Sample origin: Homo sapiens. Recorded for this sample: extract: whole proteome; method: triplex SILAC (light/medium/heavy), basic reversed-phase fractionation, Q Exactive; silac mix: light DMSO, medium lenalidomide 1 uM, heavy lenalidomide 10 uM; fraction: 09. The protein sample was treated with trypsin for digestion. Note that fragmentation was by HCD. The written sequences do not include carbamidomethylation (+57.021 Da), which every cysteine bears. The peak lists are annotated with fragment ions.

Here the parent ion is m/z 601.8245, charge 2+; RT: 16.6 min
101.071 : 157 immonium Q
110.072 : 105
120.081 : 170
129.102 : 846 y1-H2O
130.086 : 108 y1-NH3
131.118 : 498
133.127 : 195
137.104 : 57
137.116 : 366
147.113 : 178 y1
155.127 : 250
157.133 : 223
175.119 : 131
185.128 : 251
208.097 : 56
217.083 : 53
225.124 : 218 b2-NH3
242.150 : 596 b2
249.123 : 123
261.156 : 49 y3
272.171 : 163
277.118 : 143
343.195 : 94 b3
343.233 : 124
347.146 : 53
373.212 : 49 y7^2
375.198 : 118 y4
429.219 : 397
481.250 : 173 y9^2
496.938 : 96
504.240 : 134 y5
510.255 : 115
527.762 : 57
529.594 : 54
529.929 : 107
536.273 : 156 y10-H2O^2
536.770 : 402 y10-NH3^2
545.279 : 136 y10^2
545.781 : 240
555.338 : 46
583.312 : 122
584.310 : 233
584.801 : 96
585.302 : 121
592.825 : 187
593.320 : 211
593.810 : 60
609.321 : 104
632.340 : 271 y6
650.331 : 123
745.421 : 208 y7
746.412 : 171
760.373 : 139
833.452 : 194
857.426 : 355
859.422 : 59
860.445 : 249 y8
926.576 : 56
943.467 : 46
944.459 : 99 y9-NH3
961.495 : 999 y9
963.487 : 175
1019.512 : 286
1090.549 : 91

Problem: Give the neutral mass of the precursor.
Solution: 1201.634 Da; that is (m/z − 1.00728) times 2.

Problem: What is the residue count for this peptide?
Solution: 11 residues.

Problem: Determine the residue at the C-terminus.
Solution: K, lysine.

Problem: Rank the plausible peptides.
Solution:
1. LQTDIKENGGK: confident, 99%
Looks chimeric with: LAGESESNLRK [z=2] - b2 185.128, y6 746.412, y7 833.452, y9 1019.512, y10 1090.549